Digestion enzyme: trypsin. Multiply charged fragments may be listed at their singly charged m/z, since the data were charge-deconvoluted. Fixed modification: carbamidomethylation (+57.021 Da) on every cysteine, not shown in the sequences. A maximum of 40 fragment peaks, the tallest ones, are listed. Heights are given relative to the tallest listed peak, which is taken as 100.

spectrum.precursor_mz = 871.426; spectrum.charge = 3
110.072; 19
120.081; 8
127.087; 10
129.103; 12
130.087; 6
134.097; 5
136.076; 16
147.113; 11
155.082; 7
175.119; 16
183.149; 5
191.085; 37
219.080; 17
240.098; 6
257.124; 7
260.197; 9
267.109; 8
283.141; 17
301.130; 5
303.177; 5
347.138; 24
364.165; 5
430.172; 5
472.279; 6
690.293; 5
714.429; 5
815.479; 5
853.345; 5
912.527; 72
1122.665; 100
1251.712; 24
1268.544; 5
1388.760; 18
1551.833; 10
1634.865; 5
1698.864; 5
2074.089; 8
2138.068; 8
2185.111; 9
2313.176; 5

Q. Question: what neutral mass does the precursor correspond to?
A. Neutral mass = 3 × (m/z − 1.00728) = 2611.256 Da.

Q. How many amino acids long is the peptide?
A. Length: 21 residues.

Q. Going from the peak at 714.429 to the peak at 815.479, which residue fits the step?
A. A gap of 101.050 fits threonine (T), residue mass 101.048.

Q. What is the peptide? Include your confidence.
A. M[Oxidation]AQQYYLM[Oxidation]YHEPIPTAQLVQR
Estimated probability: 99%

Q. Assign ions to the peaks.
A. 110.072: imm H; 136.076: imm Y; 155.082: b2-CH4SO; 175.119: y1; 191.085: a2; 219.080: b2; 257.124: int(QQ); 267.109: int(HE); 283.141: b3-CH4SO; 301.130: int(YH); 303.177: y2; 347.138: b3; 364.165: int(HEP); 430.172: int(YHE); 714.429: y6; 815.479: y7; 912.527: y8; 1122.665: y10; 1251.712: y11; 1388.760: y12; 1551.833: y13; 1634.865: y14-CH4SO; 1698.864: y14; 2074.089: y17-CH4SO; 2138.068: y17

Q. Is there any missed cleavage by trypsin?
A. There are none.

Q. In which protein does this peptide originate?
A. Proteasome subunit alpha type (LOC118278603, A0A2H1VM92, Spodoptera frugiperda), residues 93 to 113 (other genes whose proteins hold it: 1).

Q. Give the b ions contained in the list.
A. b2 and b3.